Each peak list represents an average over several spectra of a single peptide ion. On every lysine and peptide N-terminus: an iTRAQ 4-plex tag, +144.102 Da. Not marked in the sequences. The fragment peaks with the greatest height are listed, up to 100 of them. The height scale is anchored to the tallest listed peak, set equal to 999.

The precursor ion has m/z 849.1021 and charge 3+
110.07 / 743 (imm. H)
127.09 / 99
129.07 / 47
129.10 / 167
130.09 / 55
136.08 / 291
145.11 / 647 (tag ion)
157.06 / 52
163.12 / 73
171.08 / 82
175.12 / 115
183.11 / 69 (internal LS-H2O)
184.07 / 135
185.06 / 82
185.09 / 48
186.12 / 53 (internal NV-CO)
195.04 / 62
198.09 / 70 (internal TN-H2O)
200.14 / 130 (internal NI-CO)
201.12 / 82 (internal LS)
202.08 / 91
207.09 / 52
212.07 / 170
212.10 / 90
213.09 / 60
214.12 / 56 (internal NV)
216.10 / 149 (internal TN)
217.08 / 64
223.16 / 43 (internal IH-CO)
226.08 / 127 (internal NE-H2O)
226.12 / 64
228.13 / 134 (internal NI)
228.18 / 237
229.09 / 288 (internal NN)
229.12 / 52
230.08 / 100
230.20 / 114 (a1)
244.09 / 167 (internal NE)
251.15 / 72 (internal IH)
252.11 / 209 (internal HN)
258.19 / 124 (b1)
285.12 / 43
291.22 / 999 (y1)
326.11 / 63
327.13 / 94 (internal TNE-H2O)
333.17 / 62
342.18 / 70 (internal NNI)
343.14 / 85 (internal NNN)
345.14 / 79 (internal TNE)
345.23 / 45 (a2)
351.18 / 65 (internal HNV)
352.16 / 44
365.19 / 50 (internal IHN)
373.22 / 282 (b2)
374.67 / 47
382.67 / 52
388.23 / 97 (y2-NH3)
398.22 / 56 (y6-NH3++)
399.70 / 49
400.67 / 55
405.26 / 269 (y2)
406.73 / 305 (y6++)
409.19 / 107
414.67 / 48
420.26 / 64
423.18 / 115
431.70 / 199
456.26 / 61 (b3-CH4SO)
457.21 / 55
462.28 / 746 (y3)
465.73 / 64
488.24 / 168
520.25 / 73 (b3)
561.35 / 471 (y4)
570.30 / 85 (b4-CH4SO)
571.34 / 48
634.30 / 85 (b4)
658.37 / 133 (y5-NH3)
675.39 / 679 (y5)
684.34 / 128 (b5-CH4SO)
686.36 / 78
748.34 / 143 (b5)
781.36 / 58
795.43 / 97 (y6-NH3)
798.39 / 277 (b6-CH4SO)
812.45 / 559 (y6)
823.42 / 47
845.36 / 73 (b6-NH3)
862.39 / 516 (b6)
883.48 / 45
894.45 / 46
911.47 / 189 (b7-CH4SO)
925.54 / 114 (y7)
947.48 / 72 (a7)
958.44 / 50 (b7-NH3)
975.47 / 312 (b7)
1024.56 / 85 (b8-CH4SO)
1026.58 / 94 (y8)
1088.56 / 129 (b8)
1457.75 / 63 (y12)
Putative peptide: IDM[Oxidation]NNNILSTNETIHNVGNK - 0.99
PTMs: oxidation on M3; Explained intensity: 74%; Cleavages seen: 16 of 19

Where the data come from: Organism of origin: Plasmodium falciparum. Fragmentation by HCD.